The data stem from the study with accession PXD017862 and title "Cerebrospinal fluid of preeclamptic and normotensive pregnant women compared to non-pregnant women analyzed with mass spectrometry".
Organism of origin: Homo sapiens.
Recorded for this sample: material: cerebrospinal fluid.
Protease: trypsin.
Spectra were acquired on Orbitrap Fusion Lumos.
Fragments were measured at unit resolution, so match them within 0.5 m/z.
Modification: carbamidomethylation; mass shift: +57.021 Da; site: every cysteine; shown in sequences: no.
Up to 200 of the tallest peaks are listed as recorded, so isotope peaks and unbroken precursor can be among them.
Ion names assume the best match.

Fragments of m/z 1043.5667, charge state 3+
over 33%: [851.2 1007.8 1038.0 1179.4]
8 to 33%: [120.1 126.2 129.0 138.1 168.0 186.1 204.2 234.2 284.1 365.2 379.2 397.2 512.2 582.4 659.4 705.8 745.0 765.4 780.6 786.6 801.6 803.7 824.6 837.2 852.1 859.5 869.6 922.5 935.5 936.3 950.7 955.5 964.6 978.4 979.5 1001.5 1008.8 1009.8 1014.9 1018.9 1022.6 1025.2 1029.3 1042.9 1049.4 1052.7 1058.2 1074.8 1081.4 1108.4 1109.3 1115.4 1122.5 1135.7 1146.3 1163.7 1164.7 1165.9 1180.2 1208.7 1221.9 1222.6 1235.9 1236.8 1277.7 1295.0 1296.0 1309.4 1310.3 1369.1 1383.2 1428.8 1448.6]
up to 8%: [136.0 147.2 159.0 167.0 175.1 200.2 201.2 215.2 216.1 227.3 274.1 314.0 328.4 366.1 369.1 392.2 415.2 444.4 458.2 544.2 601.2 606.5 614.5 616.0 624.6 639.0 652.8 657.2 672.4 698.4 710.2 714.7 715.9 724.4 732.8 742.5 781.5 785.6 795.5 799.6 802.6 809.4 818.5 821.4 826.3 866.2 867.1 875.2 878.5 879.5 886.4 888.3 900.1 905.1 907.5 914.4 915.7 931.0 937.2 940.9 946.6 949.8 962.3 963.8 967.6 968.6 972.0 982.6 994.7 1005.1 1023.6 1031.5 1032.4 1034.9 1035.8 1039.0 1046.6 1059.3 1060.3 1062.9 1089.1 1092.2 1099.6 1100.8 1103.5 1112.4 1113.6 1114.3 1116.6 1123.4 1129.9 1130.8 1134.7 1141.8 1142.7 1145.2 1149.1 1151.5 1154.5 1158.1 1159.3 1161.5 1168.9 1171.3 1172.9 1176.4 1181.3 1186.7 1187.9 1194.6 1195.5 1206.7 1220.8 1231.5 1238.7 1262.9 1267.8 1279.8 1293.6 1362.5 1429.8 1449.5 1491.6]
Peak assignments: 120.1 = imm. F, 129.0 = y1-H2O, 147.2 = y1, 215.2 = b2, 234.2 = y2, 365.2 = y3, 512.2 = y4, 659.4 = y5, 745.0 = b12^2+, 786.6 = b20^3+, 801.6 = b13^2+, 851.2 = b14^2+, 886.4 = y7, 922.5 = b23^3+, 1007.8 = b17^2+, 1038.0 = parent-H2O^3+, 1058.2 = b18^2+, 1115.4 = y9, 1116.6 = y9 iso1, 1122.5 = b19^2+, 1179.4 = b20^2+, 1235.9 = b21^2+, 1309.4 = b22^2+, 1383.2 = b23^2+, 1428.8 = y12, 1429.8 = y12 iso1, 1448.6 = b24^2+
Call: TIVRFNRPFLMIIVPTDTQNIFFMSK
How sure: 90%
Chemical formula: C146H230N36O36S2 | Bonds covered: 13 of 25 | Protein: Alpha-1-antichymotrypsin (SERPINA3, P01011) | Residues: 391-416 | Order taken from the database: T1-I2, V3-I12, P15-D17